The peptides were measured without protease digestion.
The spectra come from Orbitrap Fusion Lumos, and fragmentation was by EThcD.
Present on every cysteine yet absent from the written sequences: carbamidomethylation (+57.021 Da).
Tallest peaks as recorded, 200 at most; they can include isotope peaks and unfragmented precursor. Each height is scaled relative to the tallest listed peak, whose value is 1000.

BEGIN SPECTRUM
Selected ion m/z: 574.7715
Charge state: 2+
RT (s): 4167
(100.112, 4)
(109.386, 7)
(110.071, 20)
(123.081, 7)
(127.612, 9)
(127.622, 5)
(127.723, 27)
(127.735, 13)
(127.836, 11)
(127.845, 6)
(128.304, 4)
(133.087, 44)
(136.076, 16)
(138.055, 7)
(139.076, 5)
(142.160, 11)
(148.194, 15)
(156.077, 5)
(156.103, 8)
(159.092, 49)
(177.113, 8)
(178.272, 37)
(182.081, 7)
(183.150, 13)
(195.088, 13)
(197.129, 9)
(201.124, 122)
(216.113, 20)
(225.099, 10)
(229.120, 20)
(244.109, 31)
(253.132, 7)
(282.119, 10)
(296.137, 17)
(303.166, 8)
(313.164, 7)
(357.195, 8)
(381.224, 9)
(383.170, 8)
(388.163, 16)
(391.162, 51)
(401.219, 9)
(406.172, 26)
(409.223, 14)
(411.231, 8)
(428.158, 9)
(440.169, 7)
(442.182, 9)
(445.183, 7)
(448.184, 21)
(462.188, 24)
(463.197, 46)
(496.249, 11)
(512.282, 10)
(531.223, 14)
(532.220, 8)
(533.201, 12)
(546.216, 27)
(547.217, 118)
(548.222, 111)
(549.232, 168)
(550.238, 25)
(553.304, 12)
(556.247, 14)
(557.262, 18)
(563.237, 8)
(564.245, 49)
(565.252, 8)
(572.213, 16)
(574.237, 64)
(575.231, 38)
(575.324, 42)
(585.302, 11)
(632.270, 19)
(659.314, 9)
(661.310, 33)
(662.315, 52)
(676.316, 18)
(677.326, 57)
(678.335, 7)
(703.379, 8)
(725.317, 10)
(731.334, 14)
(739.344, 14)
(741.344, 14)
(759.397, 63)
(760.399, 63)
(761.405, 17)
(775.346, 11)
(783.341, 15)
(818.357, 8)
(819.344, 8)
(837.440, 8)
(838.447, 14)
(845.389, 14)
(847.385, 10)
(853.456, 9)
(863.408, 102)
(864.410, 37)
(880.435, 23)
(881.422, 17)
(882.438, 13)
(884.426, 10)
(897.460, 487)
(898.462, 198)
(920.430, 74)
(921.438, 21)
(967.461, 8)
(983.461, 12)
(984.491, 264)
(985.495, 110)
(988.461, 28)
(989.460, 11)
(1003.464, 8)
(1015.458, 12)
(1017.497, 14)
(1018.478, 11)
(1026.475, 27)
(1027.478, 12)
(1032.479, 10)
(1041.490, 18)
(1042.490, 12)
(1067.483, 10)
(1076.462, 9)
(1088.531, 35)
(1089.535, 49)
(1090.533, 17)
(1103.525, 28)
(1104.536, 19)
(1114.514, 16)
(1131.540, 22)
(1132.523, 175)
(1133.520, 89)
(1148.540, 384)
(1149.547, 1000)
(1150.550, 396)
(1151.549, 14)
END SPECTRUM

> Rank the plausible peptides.
DIGWITGHSY
Estimated confidence: confident, 99%

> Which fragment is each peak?
imm. H = 110.071, imm. Y = 136.076, imm. W = 159.092, y1 = 182.081, internal GH = 195.088, a2 = 201.124, internal GW-CO = 216.113, internal HS = 225.099, b2 = 229.120, internal GW = 244.109, internal GHS = 282.119, internal TGH = 296.137, c3 = 303.166, internal IGW = 357.195, internal TGHS = 383.170, y3-H2O = 388.163, z3+H = 391.162, internal WIT = 401.219, y3 = 406.172, internal ITGH = 409.223, y4-H2O = 445.183, z4+H = 448.184, y4 = 463.197, z5+H = 549.232, z5+H isotope = 550.238, y5 = 564.245, y5 isotope = 565.252, b5 = 585.302, y6-H2O = 659.314, z6 = 661.310, z6+H = 662.315, y6 = 677.326, y6 isotope = 678.335, c6 = 703.379, c7-H = 759.397, c7-H isotope = 760.399, c7-H 2nd isotope = 761.405, y7-H2O = 845.389, z7 = 847.385, y7 = 863.408, y7 isotope = 864.410, b8 = 880.435, c8 = 897.460, c8 isotope = 898.462, y8 = 920.430, y8 isotope = 921.438, b9 = 967.461, c9 = 984.491, c9 isotope = 985.495, z9 = 1017.497, prec = 1148.540

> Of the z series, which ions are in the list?
z6, z7 and z9.

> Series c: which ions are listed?
c3, c6, c8 and c9.

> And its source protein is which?
Acetyl-coenzyme A synthetase 2-like, mitochondrial (ACSS1, Q9NUB1), residues 336 to 345 (not unique: other genes encoding it, 1).